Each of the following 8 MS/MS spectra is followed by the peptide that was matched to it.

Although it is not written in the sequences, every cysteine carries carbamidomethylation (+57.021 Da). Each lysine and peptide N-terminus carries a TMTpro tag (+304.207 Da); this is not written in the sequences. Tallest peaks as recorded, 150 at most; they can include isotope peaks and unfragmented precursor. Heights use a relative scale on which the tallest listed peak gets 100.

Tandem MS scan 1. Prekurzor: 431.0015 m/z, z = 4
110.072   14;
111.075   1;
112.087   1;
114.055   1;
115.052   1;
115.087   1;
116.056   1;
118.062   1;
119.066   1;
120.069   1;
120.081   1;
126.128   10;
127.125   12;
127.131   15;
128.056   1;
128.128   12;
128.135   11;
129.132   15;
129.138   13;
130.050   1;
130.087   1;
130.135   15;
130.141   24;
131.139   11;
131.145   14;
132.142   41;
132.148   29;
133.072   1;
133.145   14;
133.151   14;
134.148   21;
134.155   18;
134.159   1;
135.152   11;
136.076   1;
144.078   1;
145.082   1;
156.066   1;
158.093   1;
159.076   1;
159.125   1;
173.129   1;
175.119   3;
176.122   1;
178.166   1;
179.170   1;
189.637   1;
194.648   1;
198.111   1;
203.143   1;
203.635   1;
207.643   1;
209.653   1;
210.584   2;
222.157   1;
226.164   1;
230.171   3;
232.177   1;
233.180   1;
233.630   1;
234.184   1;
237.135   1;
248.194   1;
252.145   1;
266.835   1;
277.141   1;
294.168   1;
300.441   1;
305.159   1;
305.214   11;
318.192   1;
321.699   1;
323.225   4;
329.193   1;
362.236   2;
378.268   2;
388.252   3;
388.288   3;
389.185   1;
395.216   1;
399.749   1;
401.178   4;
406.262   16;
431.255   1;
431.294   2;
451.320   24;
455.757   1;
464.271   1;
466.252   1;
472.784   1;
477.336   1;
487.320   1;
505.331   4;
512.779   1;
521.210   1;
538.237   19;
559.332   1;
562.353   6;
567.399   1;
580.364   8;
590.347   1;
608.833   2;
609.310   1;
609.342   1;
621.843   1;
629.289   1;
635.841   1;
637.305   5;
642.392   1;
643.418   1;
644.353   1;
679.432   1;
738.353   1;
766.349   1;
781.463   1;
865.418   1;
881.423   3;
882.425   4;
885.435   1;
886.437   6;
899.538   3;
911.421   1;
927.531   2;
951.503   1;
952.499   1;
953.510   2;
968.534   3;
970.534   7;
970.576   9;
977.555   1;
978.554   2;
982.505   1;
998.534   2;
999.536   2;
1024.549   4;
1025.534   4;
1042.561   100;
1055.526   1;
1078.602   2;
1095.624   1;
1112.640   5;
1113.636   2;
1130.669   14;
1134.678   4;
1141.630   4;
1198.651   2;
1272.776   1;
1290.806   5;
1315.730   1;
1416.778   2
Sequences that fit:
  TVHREDVEK 0.99
Molecular formula: C62[13C]14H127N17[15N]4O23; Order not fixed by the main ion series: none
Ion assignments: b6 at 1042.56, reporter ion at 132.14, reporter ion at 132.15, y1 at 451.32, reporter ion at 130.14, reporter ion at 134.15, internal HRED at 538.24, reporter ion at 134.16, b1 at 406.26, reporter ion at 129.13, reporter ion at 130.14, reporter ion at 127.13, immonium H at 110.07, reporter ion at 131.15, reporter ion at 133.15, reporter ion at 133.15, reporter ion at 129.14, reporter ion at 127.13, reporter ion at 128.13, reporter ion at 135.15, reporter ion at 128.14, reporter ion at 131.14, cleaved tag at 305.21, reporter ion at 126.13, y2 at 580.36, y2-H2O at 562.35, b2 at 505.33, b6-H2O at 1024.55, b7 at 1141.63, b6-NH3 at 1025.53, internal RED at 401.18, a5 at 899.54, b5 at 927.53, y7++ at 608.83, a1 at 378.27, a7 at 1113.64, y7-H2O at 1198.65, y1++ at 226.16, b4++ at 399.75, b4-NH3 at 781.46, internal HR at 294.17, b2-H2O at 487.32, y3 at 679.43, b8++ at 635.84, immonium R-NH3 at 112.09, b6-H2O++ at 512.78, b5-NH3++ at 455.76, a2 at 477.34, b3++ at 321.70, y8 at 1315.73, b5++ at 464.27, b4+++ at 266.84, immonium H isotope at 111.08, reporter ion at 134.16, b3 at 642.39, internal VH at 237.14

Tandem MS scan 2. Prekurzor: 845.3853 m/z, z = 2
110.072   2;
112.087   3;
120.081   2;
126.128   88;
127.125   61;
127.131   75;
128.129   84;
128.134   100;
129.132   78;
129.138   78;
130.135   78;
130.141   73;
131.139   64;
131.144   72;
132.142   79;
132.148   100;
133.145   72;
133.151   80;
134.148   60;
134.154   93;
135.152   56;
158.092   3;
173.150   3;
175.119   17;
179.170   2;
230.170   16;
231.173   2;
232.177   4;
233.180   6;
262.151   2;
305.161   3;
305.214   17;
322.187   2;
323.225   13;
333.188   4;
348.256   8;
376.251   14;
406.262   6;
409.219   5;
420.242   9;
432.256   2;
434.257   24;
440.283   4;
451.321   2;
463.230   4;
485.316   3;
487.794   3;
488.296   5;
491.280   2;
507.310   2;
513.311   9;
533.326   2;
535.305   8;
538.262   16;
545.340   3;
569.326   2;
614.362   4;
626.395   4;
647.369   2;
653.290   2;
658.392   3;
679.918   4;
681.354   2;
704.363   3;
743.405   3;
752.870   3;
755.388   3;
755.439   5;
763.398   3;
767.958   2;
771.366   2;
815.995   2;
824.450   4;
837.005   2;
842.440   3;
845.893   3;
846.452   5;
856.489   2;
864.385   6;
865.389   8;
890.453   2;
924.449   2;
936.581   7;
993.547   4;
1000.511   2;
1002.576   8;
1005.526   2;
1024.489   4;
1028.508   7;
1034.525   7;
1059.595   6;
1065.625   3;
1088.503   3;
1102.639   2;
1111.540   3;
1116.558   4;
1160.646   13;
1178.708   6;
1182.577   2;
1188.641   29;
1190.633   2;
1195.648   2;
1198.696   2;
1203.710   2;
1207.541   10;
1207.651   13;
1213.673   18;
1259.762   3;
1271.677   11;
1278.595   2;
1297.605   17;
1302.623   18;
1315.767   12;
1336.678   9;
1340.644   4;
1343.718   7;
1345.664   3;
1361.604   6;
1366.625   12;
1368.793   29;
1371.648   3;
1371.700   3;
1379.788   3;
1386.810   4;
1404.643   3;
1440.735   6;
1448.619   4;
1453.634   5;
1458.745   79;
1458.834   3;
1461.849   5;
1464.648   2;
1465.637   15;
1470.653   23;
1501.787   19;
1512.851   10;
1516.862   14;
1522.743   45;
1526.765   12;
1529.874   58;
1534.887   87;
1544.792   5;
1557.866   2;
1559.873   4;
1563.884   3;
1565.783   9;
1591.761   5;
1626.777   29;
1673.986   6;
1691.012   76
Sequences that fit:
  DINDQM[+15.9949]DESFR 0.85
Molecular formula: C63[13C]7H109N17[15N]2O27S; Order not fixed by the main ion series: D4-Q5
Ion assignments: reporter ion at 128.13, reporter ion at 132.15, reporter ion at 134.15, reporter ion at 126.13, reporter ion at 128.13, reporter ion at 133.15, reporter ion at 132.14, reporter ion at 130.14, reporter ion at 129.14, reporter ion at 129.13, reporter ion at 127.13, reporter ion at 130.14, reporter ion at 131.14, reporter ion at 133.15, reporter ion at 131.14, reporter ion at 127.13, reporter ion at 134.15, reporter ion at 135.15, cleaved tag at 305.21, y1 at 175.12, y4 at 538.26, b1 at 420.24, y7-CH4SO at 864.39, y3 at 409.22, y1-NH3 at 158.09, immonium R-NH3 at 112.09, y2-NH3 at 305.16, b3 at 647.37, b2 at 533.33, y5 at 653.29, y2 at 322.19, b5 at 890.45, immonium F at 120.08

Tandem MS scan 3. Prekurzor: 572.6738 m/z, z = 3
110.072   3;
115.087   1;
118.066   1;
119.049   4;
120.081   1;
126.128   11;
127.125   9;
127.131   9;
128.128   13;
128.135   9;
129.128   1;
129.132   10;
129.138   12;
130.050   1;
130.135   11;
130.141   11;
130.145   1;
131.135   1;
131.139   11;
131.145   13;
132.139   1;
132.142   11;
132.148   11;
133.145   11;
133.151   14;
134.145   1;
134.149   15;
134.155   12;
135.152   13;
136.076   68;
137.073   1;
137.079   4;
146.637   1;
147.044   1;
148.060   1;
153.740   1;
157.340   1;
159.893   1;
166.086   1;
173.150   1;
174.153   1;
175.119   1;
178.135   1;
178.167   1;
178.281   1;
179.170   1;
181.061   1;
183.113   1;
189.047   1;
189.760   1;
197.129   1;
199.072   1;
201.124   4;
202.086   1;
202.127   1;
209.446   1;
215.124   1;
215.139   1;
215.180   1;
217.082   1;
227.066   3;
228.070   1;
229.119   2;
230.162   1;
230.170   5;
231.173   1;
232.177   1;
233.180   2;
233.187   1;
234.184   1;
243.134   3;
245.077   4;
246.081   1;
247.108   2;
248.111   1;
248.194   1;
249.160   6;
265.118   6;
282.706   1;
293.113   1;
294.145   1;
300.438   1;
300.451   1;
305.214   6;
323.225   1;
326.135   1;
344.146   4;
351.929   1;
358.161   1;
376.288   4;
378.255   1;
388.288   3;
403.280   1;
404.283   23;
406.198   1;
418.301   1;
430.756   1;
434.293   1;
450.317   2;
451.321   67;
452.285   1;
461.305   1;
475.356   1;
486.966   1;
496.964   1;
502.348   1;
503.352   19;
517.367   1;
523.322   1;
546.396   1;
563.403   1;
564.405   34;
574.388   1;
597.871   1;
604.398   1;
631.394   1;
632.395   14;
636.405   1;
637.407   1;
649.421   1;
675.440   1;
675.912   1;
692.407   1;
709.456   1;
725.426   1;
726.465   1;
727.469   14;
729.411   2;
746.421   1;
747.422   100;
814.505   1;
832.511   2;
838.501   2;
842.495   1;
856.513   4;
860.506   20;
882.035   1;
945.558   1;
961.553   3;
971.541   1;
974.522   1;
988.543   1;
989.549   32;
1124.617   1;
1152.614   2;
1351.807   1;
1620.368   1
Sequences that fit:
  VVEDIEYLK 0.99
Molecular formula: C67[13C]14H132N12[15N]4O23; Order not fixed by the main ion series: none
Ion assignments: b4 at 747.42, immonium Y at 136.08, y1 at 451.32, y2 at 564.41, b6 at 989.55, b1 at 404.28, b5 at 860.51, b2 at 503.35, reporter ion at 134.15, y3 at 727.47, b3 at 632.40, reporter ion at 133.15, reporter ion at 131.15, reporter ion at 128.13, reporter ion at 135.15, reporter ion at 134.16, reporter ion at 129.14, reporter ion at 126.13, reporter ion at 130.14, reporter ion at 130.14, reporter ion at 133.15, reporter ion at 132.14, reporter ion at 131.14, reporter ion at 132.15, reporter ion at 129.13, reporter ion at 128.14, reporter ion at 127.13, reporter ion at 127.13, internal EY-CO at 265.12, cleaved tag at 305.21, internal VE-CO at 201.12, a1 at 376.29, y4 at 856.51, internal VED at 344.15, internal ED at 245.08, immonium Y isotope at 137.08, a6 at 961.55, internal ED-H2O at 227.07, internal IE at 243.13, a5 at 832.51, internal VE at 229.12, b4-H2O at 729.41, y4-H2O at 838.50, b7 at 1152.61, internal EY at 293.11, internal EDI at 358.16, a3 at 604.40, a2 at 475.36, a7 at 1124.62, internal IE-CO at 215.14, y2++ at 282.71, b5-H2O at 842.50, b6-H2O at 971.54, y1-NH3 at 434.29, y2-H2O at 546.40, internal VE-CO isotope at 202.13, internal VED-H2O at 326.14, reporter ion at 130.15, reporter ion at 129.13, internal ED-CO at 217.08, reporter ion at 131.14, internal ED isotope at 246.08, reporter ion at 134.15, y3-H2O at 709.46, internal IEY at 406.20, reporter ion at 132.14, internal ED-H2O isotope at 228.07

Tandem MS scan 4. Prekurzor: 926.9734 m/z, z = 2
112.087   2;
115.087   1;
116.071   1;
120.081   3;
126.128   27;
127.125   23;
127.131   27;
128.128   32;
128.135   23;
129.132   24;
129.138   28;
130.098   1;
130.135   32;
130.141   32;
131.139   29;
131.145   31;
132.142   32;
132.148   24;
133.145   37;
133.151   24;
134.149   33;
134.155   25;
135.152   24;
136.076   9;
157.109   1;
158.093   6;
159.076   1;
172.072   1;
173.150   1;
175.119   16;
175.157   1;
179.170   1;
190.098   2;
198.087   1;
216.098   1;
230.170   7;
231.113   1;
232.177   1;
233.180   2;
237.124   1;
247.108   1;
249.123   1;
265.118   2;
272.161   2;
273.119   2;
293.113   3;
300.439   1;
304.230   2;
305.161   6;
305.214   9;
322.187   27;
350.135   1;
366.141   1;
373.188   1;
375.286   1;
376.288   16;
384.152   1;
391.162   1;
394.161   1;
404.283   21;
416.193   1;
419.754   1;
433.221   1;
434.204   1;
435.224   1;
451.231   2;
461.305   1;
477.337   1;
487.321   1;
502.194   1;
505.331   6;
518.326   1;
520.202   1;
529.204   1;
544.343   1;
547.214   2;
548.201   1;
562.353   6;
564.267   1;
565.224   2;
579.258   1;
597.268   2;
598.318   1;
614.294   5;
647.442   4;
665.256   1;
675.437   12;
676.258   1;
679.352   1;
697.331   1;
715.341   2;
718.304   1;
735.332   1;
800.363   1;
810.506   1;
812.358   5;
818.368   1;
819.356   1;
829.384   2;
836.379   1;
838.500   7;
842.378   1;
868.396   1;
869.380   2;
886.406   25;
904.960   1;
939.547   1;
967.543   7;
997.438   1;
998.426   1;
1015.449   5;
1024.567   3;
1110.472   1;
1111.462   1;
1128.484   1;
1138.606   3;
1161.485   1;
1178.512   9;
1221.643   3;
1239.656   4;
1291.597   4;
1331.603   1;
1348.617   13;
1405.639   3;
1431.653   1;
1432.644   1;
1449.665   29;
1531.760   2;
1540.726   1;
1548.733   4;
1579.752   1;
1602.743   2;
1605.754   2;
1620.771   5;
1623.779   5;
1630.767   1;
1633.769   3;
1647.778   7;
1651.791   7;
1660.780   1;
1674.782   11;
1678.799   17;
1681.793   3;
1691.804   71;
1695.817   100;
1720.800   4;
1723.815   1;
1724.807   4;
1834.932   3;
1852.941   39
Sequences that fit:
  VTGLYEGNTYEFR 0.99
Molecular formula: C78[13C]7H126N18[15N]2O26; Order not fixed by the main ion series: none
Ion assignments: p at 1852.94, reporter ion at 133.15, reporter ion at 134.15, reporter ion at 128.13, reporter ion at 130.14, reporter ion at 130.14, reporter ion at 132.14, reporter ion at 131.15, y12 at 1449.67, reporter ion at 131.14, reporter ion at 129.14, reporter ion at 127.13, y2 at 322.19, reporter ion at 126.13, reporter ion at 134.16, y7 at 886.41, reporter ion at 133.15, reporter ion at 129.13, reporter ion at 132.15, reporter ion at 135.15, reporter ion at 127.13, reporter ion at 128.14, b1 at 404.28, y1 at 175.12, a1 at 376.29, y11 at 1348.62, b4 at 675.44, cleaved tag at 305.21, immonium Y at 136.08, y9 at 1178.51, b5 at 838.50, b6 at 967.54, b3 at 562.35, b2 at 505.33, y1-NH3 at 158.09, y2-NH3 at 305.16, y4 at 614.29, y8 at 1015.45, y6-NH3 at 812.36, b9 at 1239.66, y10 at 1291.60, a4 at 647.44, internal YE at 293.11, b9-H2O at 1221.64, b7 at 1024.57, b8 at 1138.61, immonium F at 120.08, internal TY at 265.12, y5 at 715.34, y6 at 829.38, internal TGL at 272.16, y3 at 451.23, y4-NH3 at 597.27, internal GNT at 273.12, immonium R-NH3 at 112.09, y7-NH3 at 869.38, b11 at 1531.76, a5 at 810.51, internal TY-CO at 237.12, y12-NH3 at 1432.64, internal NT at 216.10, y9-NH3 at 1161.49, internal YEG at 350.14, b3-H2O at 544.34, a6 at 939.55, internal TGLY at 435.22, y3-NH3 at 434.20, y12-H2O at 1431.65, internal TYE at 394.16, y1-H2O at 157.11, y5-H2O at 697.33, internal TY-H2O at 247.11, b2-H2O at 487.32, internal GN at 172.07, internal NT-H2O at 198.09, y8-H2O at 997.44, y3-H2O at 433.22, y8-NH3 at 998.43, y11-NH3 at 1331.60, internal TG at 159.08, y7-H2O at 868.40, a2 at 477.34

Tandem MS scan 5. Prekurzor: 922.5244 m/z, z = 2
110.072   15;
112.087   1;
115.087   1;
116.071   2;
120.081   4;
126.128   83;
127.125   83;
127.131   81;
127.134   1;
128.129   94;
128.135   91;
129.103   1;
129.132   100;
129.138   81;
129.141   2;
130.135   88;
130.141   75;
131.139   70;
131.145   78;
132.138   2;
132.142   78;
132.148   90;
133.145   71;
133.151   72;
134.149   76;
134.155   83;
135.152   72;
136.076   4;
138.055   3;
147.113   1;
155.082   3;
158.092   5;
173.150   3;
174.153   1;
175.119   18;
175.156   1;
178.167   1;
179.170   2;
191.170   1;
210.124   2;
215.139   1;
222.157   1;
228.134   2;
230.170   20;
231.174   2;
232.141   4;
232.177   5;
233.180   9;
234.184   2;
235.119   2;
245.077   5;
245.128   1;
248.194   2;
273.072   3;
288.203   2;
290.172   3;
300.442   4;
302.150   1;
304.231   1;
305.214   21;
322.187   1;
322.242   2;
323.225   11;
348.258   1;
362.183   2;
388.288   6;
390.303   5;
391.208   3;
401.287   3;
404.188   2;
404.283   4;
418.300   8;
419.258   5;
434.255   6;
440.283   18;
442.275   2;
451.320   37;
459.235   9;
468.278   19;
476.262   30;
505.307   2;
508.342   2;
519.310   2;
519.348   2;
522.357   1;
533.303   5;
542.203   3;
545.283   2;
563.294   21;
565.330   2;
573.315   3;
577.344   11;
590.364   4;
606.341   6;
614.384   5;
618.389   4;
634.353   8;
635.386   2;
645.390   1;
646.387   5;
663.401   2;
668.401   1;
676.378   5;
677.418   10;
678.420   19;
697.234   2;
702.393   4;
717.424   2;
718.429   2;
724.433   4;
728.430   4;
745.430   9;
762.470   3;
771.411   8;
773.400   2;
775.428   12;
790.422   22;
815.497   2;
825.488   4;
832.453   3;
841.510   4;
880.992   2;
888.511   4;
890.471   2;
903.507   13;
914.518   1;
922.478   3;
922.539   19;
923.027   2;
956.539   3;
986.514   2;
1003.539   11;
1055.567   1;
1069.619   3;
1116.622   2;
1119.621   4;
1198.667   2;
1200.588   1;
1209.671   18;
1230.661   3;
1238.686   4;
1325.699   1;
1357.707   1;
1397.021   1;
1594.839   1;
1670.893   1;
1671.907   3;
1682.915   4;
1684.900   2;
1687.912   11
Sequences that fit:
  NNLEIDLNYK 0.99
Molecular formula: C70[13C]14H136N16[15N]4O25; Order not fixed by the main ion series: none
Ion assignments: reporter ion at 129.13, reporter ion at 128.13, reporter ion at 128.14, reporter ion at 132.15, reporter ion at 130.14, reporter ion at 134.16, reporter ion at 126.13, reporter ion at 127.13, reporter ion at 127.13, reporter ion at 129.14, reporter ion at 131.15, reporter ion at 132.14, reporter ion at 134.15, reporter ion at 130.14, reporter ion at 133.15, reporter ion at 135.15, reporter ion at 133.15, reporter ion at 131.14, y1 at 451.32, cleaved tag at 305.21, b4 at 775.43, b6 at 1003.54, b2 at 533.30, b3 at 646.39, b1 at 419.26, y2 at 614.38, y3 at 728.43, a3 at 618.39, y4 at 841.51, immonium Y at 136.08, b5 at 888.51, y5 at 956.54, b8 at 1230.66, y6 at 1069.62, reporter ion at 132.14, b7 at 1116.62, a2 at 505.31, b6-NH3 at 986.51, reporter ion at 129.14, y7 at 1198.67, reporter ion at 127.13

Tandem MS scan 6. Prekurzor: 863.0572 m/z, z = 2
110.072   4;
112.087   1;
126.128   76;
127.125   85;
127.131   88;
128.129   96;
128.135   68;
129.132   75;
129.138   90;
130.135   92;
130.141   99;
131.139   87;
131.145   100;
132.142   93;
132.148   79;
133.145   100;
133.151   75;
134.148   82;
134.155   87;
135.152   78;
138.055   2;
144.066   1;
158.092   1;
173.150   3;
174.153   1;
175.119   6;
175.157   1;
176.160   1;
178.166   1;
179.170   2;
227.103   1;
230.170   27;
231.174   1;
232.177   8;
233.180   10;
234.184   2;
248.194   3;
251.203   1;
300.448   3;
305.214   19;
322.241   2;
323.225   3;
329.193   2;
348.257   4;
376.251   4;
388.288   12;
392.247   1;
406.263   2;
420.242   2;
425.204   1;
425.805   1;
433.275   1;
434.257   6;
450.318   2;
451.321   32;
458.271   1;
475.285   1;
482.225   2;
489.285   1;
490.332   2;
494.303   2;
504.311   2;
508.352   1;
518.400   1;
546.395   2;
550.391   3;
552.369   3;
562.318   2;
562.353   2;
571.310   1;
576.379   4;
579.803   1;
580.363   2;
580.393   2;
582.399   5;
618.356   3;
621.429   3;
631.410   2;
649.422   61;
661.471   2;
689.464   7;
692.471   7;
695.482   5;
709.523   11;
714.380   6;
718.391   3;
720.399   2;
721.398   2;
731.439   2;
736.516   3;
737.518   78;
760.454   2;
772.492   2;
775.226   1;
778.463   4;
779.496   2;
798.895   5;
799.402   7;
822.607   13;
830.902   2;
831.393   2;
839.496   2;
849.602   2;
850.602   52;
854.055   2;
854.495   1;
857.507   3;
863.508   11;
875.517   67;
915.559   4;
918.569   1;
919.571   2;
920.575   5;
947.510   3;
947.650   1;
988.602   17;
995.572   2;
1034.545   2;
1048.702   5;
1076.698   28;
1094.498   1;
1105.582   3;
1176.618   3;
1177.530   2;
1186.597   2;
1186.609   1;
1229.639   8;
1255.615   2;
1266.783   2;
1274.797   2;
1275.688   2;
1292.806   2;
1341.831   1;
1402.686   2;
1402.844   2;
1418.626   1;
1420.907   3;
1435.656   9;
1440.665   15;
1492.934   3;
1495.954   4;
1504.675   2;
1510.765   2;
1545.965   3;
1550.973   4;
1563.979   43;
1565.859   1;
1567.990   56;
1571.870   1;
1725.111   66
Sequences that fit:
  KIPEPTK 0.99
Molecular formula: C61[13C]21H140N12[15N]6O20; Order not fixed by the main ion series: none
Ion assignments: reporter ion at 133.15, reporter ion at 131.15, reporter ion at 130.14, reporter ion at 128.13, reporter ion at 132.14, reporter ion at 130.14, reporter ion at 129.14, reporter ion at 127.13, reporter ion at 134.16, reporter ion at 131.14, reporter ion at 127.13, reporter ion at 134.15, reporter ion at 132.15, reporter ion at 135.15, b1 at 737.52, reporter ion at 126.13, reporter ion at 129.13, reporter ion at 133.15, reporter ion at 128.14, y5 at 875.52, p at 1725.11, y3 at 649.42, b2 at 850.60, y1 at 451.32, b4 at 1076.70, cleaved tag at 305.21, y6 at 988.60, a2 at 822.61, a1 at 709.52, a4 at 1048.70, y4 at 778.46, y2 at 552.37, y5-H2O at 857.51, y3-H2O at 631.41, b6 at 1274.80, y4-H2O at 760.45, p-H2O++ at 854.06, internal PE at 227.10, internal PEPT at 425.20, b3 at 947.65

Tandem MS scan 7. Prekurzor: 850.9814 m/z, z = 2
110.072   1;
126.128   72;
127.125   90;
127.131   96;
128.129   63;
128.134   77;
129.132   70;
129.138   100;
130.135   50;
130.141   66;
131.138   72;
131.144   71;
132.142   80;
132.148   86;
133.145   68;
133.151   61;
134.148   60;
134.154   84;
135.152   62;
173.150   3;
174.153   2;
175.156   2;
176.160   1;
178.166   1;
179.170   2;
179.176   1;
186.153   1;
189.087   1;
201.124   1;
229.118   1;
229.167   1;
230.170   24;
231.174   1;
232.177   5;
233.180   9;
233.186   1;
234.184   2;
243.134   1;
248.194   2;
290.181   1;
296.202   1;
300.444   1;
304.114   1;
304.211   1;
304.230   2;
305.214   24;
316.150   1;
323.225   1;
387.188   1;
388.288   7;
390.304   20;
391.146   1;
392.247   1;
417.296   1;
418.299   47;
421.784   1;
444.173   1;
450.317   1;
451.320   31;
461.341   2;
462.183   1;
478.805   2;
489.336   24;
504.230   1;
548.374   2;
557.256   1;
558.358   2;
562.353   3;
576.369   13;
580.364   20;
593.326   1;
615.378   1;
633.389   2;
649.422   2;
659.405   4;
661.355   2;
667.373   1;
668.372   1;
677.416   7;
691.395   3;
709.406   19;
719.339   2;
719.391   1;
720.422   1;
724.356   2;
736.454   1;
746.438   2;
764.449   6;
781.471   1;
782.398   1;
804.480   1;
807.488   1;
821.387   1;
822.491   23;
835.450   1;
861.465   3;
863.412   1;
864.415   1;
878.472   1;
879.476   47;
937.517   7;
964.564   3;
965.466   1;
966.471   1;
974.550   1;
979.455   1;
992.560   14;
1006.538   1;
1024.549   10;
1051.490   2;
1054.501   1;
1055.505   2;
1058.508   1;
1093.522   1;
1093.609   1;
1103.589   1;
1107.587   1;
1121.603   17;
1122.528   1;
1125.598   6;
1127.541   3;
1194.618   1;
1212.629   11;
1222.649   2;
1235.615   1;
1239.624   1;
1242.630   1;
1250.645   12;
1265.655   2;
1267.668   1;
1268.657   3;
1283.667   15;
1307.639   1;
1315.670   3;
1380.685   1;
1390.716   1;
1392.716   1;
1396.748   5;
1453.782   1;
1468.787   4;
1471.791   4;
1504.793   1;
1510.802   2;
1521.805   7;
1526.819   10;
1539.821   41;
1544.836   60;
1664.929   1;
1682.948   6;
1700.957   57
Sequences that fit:
  LASTSDIEEK 0.99
Molecular formula: C61[13C]14H127N13[15N]4O26; Order not fixed by the main ion series: none
Ion assignments: reporter ion at 129.14, reporter ion at 127.13, reporter ion at 127.13, reporter ion at 132.15, reporter ion at 134.15, reporter ion at 132.14, reporter ion at 128.13, reporter ion at 126.13, reporter ion at 131.14, reporter ion at 131.14, reporter ion at 129.13, reporter ion at 133.15, reporter ion at 130.14, reporter ion at 128.13, reporter ion at 135.15, reporter ion at 133.15, reporter ion at 134.15, p at 1700.96, reporter ion at 130.14, b1 at 418.30, b6 at 879.48, y1 at 451.32, b2 at 489.34, cleaved tag at 305.21, y4 at 822.49, a1 at 390.30, y2 at 580.36, y3 at 709.41, b8 at 1121.60, y9 at 1283.67, b7 at 992.56, b3 at 576.37, b9 at 1250.65, y8 at 1212.63, y6 at 1024.55, b4 at 677.42, y5 at 937.52, y7 at 1125.60, b5 at 764.45, b4-H2O at 659.41, y3-H2O at 691.40, y2-H2O at 562.35, a7 at 964.56, b6-H2O at 861.47, a2 at 461.34, a3 at 548.37, b5-H2O at 746.44, y9-H2O at 1265.66, a4 at 649.42, a9 at 1222.65, b3-H2O at 558.36, y8-H2O at 1194.62, a8 at 1093.61, internal STSD at 391.15, a5 at 736.45, b8-H2O at 1103.59, y4-H2O at 804.48, internal TSD at 304.11, internal IE at 243.13, y6-H2O at 1006.54, internal SDI at 316.15, internal ST at 189.09, internal DI-CO at 201.12, y7-H2O at 1107.59, b7-H2O at 974.55, internal DI at 229.12

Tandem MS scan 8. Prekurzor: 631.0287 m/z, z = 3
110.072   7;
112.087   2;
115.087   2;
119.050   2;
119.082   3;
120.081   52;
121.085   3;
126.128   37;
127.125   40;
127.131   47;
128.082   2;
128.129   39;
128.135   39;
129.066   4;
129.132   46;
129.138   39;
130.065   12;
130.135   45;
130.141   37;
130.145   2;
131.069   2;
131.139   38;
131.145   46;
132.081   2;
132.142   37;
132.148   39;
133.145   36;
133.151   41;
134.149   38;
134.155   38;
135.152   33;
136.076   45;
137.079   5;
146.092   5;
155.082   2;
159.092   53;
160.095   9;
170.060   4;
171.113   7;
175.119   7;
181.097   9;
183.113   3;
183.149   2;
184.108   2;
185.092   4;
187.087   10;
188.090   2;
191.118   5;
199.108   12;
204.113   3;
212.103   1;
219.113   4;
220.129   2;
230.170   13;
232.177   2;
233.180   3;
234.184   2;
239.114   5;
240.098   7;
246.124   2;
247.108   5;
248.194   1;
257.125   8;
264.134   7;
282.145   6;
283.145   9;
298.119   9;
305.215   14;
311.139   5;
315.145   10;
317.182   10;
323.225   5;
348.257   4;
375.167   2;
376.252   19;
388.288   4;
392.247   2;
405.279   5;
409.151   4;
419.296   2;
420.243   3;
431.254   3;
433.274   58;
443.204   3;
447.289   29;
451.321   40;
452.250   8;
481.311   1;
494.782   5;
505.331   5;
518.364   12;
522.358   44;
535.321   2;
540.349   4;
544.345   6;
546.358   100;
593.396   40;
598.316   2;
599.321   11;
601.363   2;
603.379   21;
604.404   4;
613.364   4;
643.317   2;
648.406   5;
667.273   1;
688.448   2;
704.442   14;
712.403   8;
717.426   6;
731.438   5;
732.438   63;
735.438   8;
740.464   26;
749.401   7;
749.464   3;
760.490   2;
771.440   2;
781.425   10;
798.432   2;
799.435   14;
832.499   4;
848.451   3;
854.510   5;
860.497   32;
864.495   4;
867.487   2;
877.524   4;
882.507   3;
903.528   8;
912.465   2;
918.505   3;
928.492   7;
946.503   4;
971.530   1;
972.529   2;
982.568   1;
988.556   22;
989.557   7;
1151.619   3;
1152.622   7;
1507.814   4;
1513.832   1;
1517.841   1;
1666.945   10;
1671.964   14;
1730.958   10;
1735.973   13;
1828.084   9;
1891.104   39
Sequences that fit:
  QIWQQYFAAK 0.99
Molecular formula: C78[13C]14H137N17[15N]4O21; Order not fixed by the main ion series: none
Ion assignments: b2 at 546.36, b3 at 732.44, b1 at 433.27, immonium W at 159.09, immonium F at 120.08, reporter ion at 127.13, reporter ion at 129.13, reporter ion at 131.15, immonium Y at 136.08, reporter ion at 130.14, y2 at 522.36, reporter ion at 133.15, y1 at 451.32, reporter ion at 127.13, y3 at 593.40, reporter ion at 128.13, reporter ion at 129.14, reporter ion at 132.15, reporter ion at 128.14, reporter ion at 134.15, reporter ion at 134.16, reporter ion at 131.14, reporter ion at 132.14, reporter ion at 126.13, reporter ion at 130.14, reporter ion at 133.15, reporter ion at 135.15, b4 at 860.50, y4 at 740.46, b5 at 988.56, a3 at 704.44, cleaved tag at 305.22, a2 at 518.36, internal WQ at 315.15, internal YF-CO at 283.15, immonium W isotope at 160.10, internal QQ at 257.13, y5 at 903.53, b5 isotope at 989.56, internal YF at 311.14, y2-NH3 at 505.33, internal FA-CO at 191.12, immonium Y isotope at 137.08, a1 at 405.28, a4 at 832.50, internal FA at 219.11, immonium F isotope at 121.09, b6 at 1151.62, internal WQQ at 443.20, reporter ion at 130.15, b5-NH3 at 971.53

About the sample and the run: Sample from Homo sapiens. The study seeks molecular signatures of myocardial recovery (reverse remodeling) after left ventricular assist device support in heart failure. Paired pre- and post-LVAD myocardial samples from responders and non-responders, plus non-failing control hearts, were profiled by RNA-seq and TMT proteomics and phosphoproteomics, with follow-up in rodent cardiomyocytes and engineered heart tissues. Enzyme: trypsin. The data come from Q Exactive HF-X. Peaks come from MaxQuant's processed lists, in which most multiply charged fragments are given as 1+.